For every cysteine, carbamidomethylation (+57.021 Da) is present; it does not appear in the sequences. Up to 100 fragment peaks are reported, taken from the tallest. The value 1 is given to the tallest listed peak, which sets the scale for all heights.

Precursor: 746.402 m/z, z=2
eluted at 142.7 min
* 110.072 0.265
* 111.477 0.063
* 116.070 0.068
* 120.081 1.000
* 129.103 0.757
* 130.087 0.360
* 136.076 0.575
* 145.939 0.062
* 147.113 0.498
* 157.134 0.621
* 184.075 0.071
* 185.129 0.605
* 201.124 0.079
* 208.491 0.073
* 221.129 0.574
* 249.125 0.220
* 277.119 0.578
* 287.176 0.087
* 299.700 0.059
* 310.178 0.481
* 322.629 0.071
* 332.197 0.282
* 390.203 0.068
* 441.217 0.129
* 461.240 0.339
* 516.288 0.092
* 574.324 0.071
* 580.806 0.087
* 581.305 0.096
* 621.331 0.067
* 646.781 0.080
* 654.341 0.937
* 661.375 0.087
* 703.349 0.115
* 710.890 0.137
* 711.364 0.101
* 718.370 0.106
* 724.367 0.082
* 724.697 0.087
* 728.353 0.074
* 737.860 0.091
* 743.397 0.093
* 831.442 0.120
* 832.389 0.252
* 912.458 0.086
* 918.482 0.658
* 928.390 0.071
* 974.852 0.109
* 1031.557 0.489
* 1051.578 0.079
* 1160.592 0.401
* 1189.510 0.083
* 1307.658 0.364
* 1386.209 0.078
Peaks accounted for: 120.081 imm. F | 129.103 y1-H2O | 130.087 y1-NH3 | 136.076 imm. Y | 147.113 y1 | 157.134 a2 | 185.129 b2 | 201.124 int IS | 249.125 int FE-CO | 277.119 int FE | 310.178 y2 | 332.197 b3 | 390.203 int LFE | 441.217 y3 | 461.240 b4 | 516.288 y8^2 | 574.324 b5 | 580.806 y9^2 | 581.305 y9^2 13C | 654.341 y10^2 | 703.349 y5 | 710.890 y11^2 | 831.442 y6 | 918.482 y7 | 1031.557 y8 | 1051.578 b9 | 1160.592 y9 | 1307.658 y10
Call: ALFEISKYVMYK (99%)
Modifications: none
Formula: C72H110N14O18S
Calculated mass: 1490.7843 Da
Intensity explained: 78%
Species: Homo sapiens
Residues the ladder does not order: Y8-V9

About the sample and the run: organism=Homo sapiens. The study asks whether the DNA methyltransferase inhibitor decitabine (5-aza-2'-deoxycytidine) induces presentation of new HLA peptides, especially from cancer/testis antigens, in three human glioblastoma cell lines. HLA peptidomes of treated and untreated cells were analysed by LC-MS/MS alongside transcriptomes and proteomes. Conditions of this sample: material: glioblastoma cell line cells. MS/MS fragmentation: HCD.